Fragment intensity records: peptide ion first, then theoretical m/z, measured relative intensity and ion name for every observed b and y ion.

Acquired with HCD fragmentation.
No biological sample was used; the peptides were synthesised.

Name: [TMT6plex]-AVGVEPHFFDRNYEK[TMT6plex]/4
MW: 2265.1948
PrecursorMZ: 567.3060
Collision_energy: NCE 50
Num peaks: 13
301.207 410 b1+
376.276 160 y1+
400.276 300 b2+
457.297 999 b3+
460.264 10 b7++
469.766 50 y5++
505.318 90 y2+
556.366 340 b4+
600.814 40 y7++
668.382 50 y3+
674.348 50 y8++
685.408 220 b5+
782.425 70 y4+

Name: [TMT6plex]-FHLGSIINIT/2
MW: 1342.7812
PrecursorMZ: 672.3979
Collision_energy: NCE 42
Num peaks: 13
120.066 22 y1+
233.150 43 y2+
386.221 771 b5++
442.763 76 b6++
499.305 22 b7++
514.298 999 b2+
556.327 43 b8++
627.382 282 b3+
684.403 293 b4+
771.435 597 b5+
884.519 217 b6+
997.603 65 b7+
1111.646 76 b8+

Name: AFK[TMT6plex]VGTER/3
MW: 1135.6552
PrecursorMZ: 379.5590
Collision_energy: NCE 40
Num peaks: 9
175.119 999 y1+
219.113 90 b2+
304.162 100 y2+
405.209 110 y3+
459.782 170 y6++
462.231 629 y4+
533.316 80 y7++
561.299 250 y5+
576.371 160 b3+

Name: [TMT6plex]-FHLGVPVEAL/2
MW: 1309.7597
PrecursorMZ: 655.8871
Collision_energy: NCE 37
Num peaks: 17
132.102 210 y1+
203.139 130 y2+
332.182 40 y3+
377.239 150 b1+
392.239 999 b5++
440.766 140 b6++
490.300 100 b7++
514.298 360 b2+
528.303 110 y5+
554.821 80 b8++
590.340 10 b9++
627.371 170 y6+
684.393 669 y7+
783.471 789 b5+
880.524 10 b6+
979.593 30 b7+
1108.635 20 b8+

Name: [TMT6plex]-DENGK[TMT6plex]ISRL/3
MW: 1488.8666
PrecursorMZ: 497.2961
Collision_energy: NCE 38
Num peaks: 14
132.102 60 y1+
288.203 20 y2+
345.197 350 b1+
375.235 90 y3+
423.292 20 y5++
451.803 80 y6++
474.240 240 b2+
501.785 999 b5++
508.824 220 y7++
558.327 440 b6++
573.346 450 y8++
588.283 50 b3+
601.843 430 b7++
645.304 50 b4+